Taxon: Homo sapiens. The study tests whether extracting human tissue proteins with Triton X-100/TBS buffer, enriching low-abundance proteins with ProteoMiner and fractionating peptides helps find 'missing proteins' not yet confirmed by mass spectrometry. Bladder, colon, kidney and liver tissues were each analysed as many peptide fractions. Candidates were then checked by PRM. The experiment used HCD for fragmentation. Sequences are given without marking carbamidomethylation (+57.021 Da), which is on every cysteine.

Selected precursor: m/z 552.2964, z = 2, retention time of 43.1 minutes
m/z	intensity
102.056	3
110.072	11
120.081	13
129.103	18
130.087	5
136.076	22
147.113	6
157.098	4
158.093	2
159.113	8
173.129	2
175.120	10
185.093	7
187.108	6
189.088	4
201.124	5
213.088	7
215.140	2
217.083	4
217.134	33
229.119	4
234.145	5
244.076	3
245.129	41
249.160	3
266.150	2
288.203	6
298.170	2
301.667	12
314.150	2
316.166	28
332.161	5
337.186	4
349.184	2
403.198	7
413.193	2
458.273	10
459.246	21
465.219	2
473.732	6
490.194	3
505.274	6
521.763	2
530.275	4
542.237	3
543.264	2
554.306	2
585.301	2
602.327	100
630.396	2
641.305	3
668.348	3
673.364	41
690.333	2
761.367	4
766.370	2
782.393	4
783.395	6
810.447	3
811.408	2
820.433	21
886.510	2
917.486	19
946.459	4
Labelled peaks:
mz,ion
120.081,Imm-F
129.103,internal GV-CO
157.098,internal GV
158.093,y1-NH3
159.113,a2
175.120,y1
185.093,internal SP
187.108,b2
217.134,internal PF-CO
245.129,internal PF
266.150,b3-H2O
301.667,y6++
316.166,internal PFA
332.161,y3-NH3
337.186,y7++
349.184,y3
403.198,internal SPFA
459.246,y9++
505.274,y5
585.301,y6-NH3
602.327,y6
673.364,y7
820.433,y8
917.486,y9
First choice: VSPFAPGVSSR
Conf.: firm
Modifications: none | Elemental formula: C49H78N14O15 | Error: +1.0 ppm | Protein match: HEAT repeat-containing protein 5B (HEATR5B, Q9P2D3) | Organism: Homo sapiens | Order not shown by the fragments: V1-S2, G7-V8